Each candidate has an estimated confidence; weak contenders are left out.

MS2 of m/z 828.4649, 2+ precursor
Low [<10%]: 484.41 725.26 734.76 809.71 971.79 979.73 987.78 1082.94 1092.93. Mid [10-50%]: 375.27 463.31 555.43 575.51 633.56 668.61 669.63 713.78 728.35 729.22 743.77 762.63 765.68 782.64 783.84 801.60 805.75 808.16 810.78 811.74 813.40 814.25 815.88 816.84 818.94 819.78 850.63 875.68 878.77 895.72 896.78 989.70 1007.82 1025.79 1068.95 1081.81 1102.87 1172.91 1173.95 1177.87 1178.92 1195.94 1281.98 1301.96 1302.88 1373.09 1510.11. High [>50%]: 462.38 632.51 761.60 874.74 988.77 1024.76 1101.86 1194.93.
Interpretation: AVLAEALNLEGLSLDK
Estimated probability: 0.99
Mods: none
Chemical formula: C73H126N18O25
Theoretical neutral mass: 1654.9142 Da
Backbone bonds with an ion: 12 of 15
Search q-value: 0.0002
Taxon: Selaginella moellendorffii
Explained peaks: {"y4": 462.38, "y4+i": 463.31, "b5": 484.41, "b6": 555.43, "y5": 575.51, "y6": 632.51, "y6+i": 633.56, "b7": 668.61, "b7+i": 669.63, "y14²⁺": 743.77, "y7": 761.60, "y7+i": 762.63, "b8-NH3": 765.68, "b8": 782.64, "b8+i": 783.84, "y8": 874.74, "y8+i": 875.68, "b9-NH3": 878.77, "b9": 895.72, "b9+i": 896.78, "y9": 988.77, "y9+i": 989.70, "b10-NH3": 1007.82, "b10": 1024.76, "b10+i": 1025.79, "b11": 1081.81, "b11+i": 1082.94, "y10": 1101.86, "y10+i": 1102.87, "y11": 1172.91, "y11+i": 1173.95, "b12-NH3": 1177.87, "b12-NH3+i": 1178.92, "b12": 1194.93, "b12+i": 1195.94, "b13": 1281.98, "y12": 1301.96, "y12+i": 1302.88, "b15": 1510.11}

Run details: Taxonomy: Selaginella moellendorffii. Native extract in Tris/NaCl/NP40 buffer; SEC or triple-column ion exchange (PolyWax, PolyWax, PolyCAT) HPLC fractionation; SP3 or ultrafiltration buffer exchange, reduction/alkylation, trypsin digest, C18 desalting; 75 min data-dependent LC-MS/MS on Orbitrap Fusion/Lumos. Sample conditions: run type: fraction series; material: green tissue; extract: native protein extract, size exclusion chromatography; fraction: SEC fraction 05. The peptides come from proteins digested with trypsin. Tandem mass spectra were obtained on Orbitrap Fusion Lumos. Fragments were measured at unit resolution, so match them within 0.5 m/z.